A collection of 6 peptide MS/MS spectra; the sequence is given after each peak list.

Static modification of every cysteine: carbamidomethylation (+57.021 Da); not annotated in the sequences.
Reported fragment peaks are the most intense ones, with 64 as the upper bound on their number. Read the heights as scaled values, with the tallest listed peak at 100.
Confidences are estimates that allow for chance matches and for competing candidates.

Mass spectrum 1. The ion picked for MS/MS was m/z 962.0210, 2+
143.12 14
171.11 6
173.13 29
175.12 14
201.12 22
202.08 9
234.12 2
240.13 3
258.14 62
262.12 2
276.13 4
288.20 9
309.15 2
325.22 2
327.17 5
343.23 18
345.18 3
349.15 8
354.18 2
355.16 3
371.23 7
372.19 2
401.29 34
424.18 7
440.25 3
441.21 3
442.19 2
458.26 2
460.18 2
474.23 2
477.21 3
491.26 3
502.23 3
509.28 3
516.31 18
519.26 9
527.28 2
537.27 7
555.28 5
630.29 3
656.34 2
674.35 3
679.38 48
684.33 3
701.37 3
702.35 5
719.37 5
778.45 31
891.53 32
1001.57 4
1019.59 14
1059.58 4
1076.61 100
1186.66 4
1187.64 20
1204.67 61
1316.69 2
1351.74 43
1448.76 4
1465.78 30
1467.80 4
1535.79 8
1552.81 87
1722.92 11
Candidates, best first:
- SIGISNFQGQLVYDLLR, probability 99%
Explained intensity: 90%
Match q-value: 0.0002
Neutral mass: 1922.027 Da
Ions assigned: internal IG-CO (143.12); internal IG (171.11); a2 (173.13); y1 (175.12); b2 (201.12); internal SN (202.08); internal NF-CO (234.12); b3-H2O (240.13); b3 (258.14); internal NF (262.12); internal FQ (276.13); y2 (288.20); a4 (343.23); internal SNF (349.15); b4 (371.23); internal GISN (372.19); y3 (401.29); b5-H2O (440.25); b5 (458.26); internal SNFQ (477.21); y4 (516.31); b6-NH3 (555.28); y5 (679.38); b7-H2O (701.37); b7-NH3 (702.35); b7 (719.37); y6 (778.45); y7 (891.53); y8 (1019.59); y9-NH3 (1059.58); y9 (1076.61); y10-H2O (1186.66); y10-NH3 (1187.64); y10 (1204.67); y11 (1351.74); y12-NH3 (1448.76); y12 (1465.78); y13-NH3 (1535.79); y13 (1552.81); y15 (1722.92)

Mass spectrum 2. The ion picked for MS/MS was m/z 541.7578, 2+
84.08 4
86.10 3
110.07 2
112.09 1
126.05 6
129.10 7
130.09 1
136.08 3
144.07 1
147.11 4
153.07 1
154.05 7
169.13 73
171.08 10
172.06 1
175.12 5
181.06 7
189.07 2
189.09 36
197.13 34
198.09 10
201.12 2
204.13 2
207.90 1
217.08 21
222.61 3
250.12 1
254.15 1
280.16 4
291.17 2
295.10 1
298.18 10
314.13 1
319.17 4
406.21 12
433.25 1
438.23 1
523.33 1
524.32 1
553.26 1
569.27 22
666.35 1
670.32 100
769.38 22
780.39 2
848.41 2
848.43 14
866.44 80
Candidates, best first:
- SEPVTYSGSR, probability 99%
Explained intensity: 83%
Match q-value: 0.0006
Neutral mass: 1081.501 Da
Ions assigned: imm. R-NH3 (112.09); imm. Y (136.08); internal PV-CO (169.13); y1 (175.12); a2 (189.09); internal PV (197.13); internal VT (201.12); b2 (217.08); internal PVT-H2O (280.16); internal PVT (298.18); b3 (314.13); y3 (319.17); y4 (406.21); y5 (569.27); y6 (670.32); y7 (769.38); y8-H2O (848.43); y8 (866.44)

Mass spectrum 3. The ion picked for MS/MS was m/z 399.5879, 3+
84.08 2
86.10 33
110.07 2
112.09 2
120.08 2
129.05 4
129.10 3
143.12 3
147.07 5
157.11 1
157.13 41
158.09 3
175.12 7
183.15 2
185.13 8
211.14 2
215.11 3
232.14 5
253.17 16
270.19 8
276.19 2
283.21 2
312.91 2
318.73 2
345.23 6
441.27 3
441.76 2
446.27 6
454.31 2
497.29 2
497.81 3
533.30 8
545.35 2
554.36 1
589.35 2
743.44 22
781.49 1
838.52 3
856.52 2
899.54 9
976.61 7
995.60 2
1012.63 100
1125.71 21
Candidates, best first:
- ALLRPLSTLGR, probability 99%
Explained intensity: 83%
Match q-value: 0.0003
Neutral mass: 1195.742 Da
Ions assigned: imm. L/I (86.10); imm. R-NH3 (112.09); y1-H2O (157.11); a2 (157.13); y1-NH3 (158.09); y1 (175.12); internal PL-CO (183.15); b2 (185.13); internal PL (211.14); y2-NH3 (215.11); y2 (232.14); internal LR (270.19); b5(2+) (276.19); y3 (345.23); y8-H2O(2+) (441.27); y8-NH3(2+) (441.76); y4 (446.27); b4 (454.31); y9-H2O(2+) (497.81); y5 (533.30); y10-H2O(2+) (554.36); y7 (743.44); y8 (899.54); y9-NH3 (995.60); y9 (1012.63); y10 (1125.71)

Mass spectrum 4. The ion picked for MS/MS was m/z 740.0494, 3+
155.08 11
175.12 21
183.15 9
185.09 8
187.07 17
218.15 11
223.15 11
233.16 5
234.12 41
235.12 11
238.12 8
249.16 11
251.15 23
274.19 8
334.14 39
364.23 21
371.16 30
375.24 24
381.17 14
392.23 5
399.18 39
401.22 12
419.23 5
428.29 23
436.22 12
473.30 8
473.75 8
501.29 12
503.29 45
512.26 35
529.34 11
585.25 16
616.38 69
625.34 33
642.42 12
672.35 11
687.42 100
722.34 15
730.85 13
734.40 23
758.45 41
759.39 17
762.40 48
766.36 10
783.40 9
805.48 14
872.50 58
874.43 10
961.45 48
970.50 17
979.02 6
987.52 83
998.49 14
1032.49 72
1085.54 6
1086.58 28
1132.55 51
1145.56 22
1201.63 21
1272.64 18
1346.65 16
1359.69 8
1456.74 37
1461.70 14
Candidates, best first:
- NFHLLHPSADVDNAALQTVR, probability 99%
Explained intensity: 71%
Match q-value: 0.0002
Neutral mass: 2217.126 Da
Ions assigned: y1 (175.12); internal PS (185.09); internal AD (187.07); internal HL-CO (223.15); a2 (234.12); internal HP (235.12); internal HL (251.15); y2 (274.19); internal HLL (364.23); internal PSAD (371.16); y3 (375.24); b3-H2O (381.17); b3 (399.18); b8(2+) (473.75); internal HLLH (501.29); y4 (503.29); b4 (512.26); internal PSADVD (585.25); y5 (616.38); b5 (625.34); y6 (687.42); b13-NH3(2+) (722.34); b13(2+) (730.85); y7 (758.45); b6 (762.40); b14(2+) (766.36); y8 (872.50); y9-NH3 (970.50); y18(2+) (979.02); y9 (987.52); y10 (1086.58); b10 (1132.55); y11 (1201.63); y12 (1272.64); b12 (1346.65); y13 (1359.69); y14 (1456.74)

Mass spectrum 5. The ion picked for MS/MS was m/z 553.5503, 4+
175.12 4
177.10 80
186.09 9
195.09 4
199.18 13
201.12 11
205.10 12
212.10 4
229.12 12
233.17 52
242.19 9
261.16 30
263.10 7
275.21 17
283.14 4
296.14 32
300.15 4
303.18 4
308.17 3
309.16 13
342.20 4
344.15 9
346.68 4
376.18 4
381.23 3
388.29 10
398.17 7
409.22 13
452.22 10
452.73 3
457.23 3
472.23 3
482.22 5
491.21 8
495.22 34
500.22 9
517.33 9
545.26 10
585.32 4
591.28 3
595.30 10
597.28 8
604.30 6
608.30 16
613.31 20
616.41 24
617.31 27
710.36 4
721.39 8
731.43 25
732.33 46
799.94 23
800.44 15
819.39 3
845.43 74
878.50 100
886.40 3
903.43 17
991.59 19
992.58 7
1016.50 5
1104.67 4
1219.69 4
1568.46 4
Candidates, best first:
- GFTGHIPPNADLIFDVELKK, probability 99%
Explained intensity: 74%
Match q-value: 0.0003
Neutral mass: 2210.172 Da
Ions assigned: a2 (177.10); internal NA (186.09); internal GH (195.09); internal DL-CO (201.12); b2 (205.10); internal PN (212.10); internal DL (229.12); internal IF-CO (233.17); internal LK (242.19); internal IF (261.16); internal FD (263.10); y2 (275.21); internal PNA (283.14); internal TGH (296.14); internal ADL (300.15); internal GHI (308.17); internal PPN (309.16); internal DLI (342.20); internal DVE (344.15); b7-H2O(2+) (346.68); internal IFD (376.18); y3 (388.29); internal TGHI (409.22); b9-H2O(2+) (452.22); internal DVEL (457.23); a5 (472.23); b5-H2O (482.22); internal FDVE (491.21); internal PPNAD (495.22); b5 (500.22); y4 (517.33); b11-H2O(2+) (545.26); a6 (585.32); b6-H2O (595.30); internal PPNADL (608.30); b6 (613.31); y5 (616.41); b7 (710.36); y6 (731.43); y14(2+) (799.94); y7 (878.50); b9-H2O (903.43); y8 (991.59); y9 (1104.67); y10 (1219.69)

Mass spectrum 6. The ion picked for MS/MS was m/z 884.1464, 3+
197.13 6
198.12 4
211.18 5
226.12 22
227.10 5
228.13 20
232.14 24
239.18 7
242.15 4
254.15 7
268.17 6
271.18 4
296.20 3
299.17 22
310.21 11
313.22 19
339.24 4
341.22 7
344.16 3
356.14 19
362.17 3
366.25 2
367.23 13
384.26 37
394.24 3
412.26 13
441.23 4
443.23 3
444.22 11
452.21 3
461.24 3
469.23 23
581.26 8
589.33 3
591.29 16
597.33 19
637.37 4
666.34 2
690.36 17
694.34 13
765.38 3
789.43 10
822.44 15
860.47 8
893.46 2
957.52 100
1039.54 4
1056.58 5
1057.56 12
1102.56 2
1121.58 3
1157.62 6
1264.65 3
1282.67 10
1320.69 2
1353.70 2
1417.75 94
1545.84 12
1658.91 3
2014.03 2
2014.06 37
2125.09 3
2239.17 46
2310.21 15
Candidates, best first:
- GLGLAPQPEELKPYTVPAVVFPDGR, probability 99%
Explained intensity: 83%
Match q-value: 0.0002
Neutral mass: 2649.417 Da
Ions assigned: internal VP (197.13); internal PQ-CO (198.12); internal PQ (226.12); internal PE (227.10); b3 (228.13); y2 (232.14); internal GLA (242.15); internal VPA (268.17); a4 (313.22); internal LKP (339.24); b4 (341.22); internal PYT-H2O (344.16); internal PEE (356.14); internal PYT (362.17); internal VPAV (367.23); a5 (384.26); b5-H2O (394.24); b5 (412.26); y4 (444.22); internal PQPE (452.21); internal PYTV (461.24); internal PEEL (469.23); internal PQPEE (581.26); y5 (591.29); internal PEELK (597.33); b7 (637.37); y6 (690.36); internal PQPEEL (694.34); y7 (789.43); y8 (860.47); y9 (957.52); y10 (1056.58); y11 (1157.62); y12 (1320.69); y13 (1417.75); y14 (1545.84); y18 (2014.06); y19-NH3 (2125.09); y20 (2239.17); y21 (2310.21)

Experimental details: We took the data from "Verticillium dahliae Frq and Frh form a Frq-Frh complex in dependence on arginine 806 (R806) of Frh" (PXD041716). Taxonomy: Verticillium dahliae JR2. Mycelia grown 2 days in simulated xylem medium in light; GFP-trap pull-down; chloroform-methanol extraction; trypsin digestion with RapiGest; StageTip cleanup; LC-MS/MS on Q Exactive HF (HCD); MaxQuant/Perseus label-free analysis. Enzymatic digestion was performed using trypsin. Mass spectrometer: Q Exactive HF. Fragments with a clear isotope pattern were recalculated as singly charged ions.